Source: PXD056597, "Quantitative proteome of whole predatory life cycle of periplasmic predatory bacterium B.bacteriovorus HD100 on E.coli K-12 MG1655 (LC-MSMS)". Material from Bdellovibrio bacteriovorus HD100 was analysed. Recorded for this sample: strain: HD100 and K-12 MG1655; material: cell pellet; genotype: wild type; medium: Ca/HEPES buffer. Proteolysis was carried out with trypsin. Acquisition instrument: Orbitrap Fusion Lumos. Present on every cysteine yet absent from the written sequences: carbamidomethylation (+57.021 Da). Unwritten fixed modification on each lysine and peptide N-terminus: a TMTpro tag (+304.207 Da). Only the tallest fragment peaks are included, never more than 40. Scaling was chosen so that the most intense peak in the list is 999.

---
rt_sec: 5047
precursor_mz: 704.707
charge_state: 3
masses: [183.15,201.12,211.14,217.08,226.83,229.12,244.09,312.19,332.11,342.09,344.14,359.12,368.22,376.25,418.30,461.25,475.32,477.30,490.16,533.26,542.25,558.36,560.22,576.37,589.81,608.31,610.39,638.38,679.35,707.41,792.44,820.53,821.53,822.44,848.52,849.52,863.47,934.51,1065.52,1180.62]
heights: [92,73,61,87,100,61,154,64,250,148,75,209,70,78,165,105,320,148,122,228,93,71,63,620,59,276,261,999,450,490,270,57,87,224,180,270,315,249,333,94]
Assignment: ATVMDQDLAAIAFAQSR (prob. 0.99)
PTMs: only the fixed ones | Molecular formula: C85[13C]7H151N23[15N]2O29S | Calculated monoisotopic mass: 2111.1006 Da | Explained intensity: 53% | Cleavages seen: 12 of 16 | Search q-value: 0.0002 | Protein's organism: Bdellovibrio bacteriovorus | Neutral mass: 2111.099 Da
Ions assigned:
  201.12 TV internal
  229.12 DL internal
  244.09 DQ internal
  359.12 DQD internal
  376.25 b1
  461.25 y4
  477.30 b2
  490.16 MDQD internal
  558.36 b3-H2O
  576.37 b3
  608.31 y5
  679.35 y6
  707.41 b4
  792.44 y7
  822.44 b5
  863.47 y8
  934.51 y9
  1065.52 b7